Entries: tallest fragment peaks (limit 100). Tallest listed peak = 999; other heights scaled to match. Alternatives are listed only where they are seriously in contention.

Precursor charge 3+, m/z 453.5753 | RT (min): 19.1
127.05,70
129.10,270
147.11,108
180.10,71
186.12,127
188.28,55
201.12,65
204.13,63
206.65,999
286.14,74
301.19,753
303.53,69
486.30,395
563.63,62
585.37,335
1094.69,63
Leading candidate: GDLM[Oxidation]AGNVVGKPGK (0.90)
Mods: oxidation on M4 | Theoretical neutral mass: 1357.7024 Da | Precursor mass error: +1.2 ppm | Matched intensity: 59% | Backbone bonds with an ion: 6 of 13 | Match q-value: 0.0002 | Protein match: Translation initiation factor 2 subunit gamma (eif2g, Q8U082) | Protein positions: 305-318 | Species: Pyrococcus furiosus | Stretches of unproven order: G1-L3, M4-V8, G10-K11
Explained peaks:
301.19 y3+
486.30 y5+
585.37 y6+
129.10 y1-H2O+
186.12 y2-H2O+
147.11 y1+
286.14 b3+
204.13 y2+

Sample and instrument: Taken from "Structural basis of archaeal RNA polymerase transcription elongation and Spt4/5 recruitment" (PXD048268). The sample under study is from Pyrococcus furiosus. Experimental condition: strain: HisOnly; material: His-tag affinity eluate from cell lysate; genotype: plasmid expressing 6xHis-tag only; treatment: pulldown bait: His-tag only (control); time: 12 hours growth; medium: half-strength SME with yeast extract, peptone, pyruvate; setting: 95 °C, anaerobic. The proteins were cleaved with trypsin. Instrument | Q Exactive HF.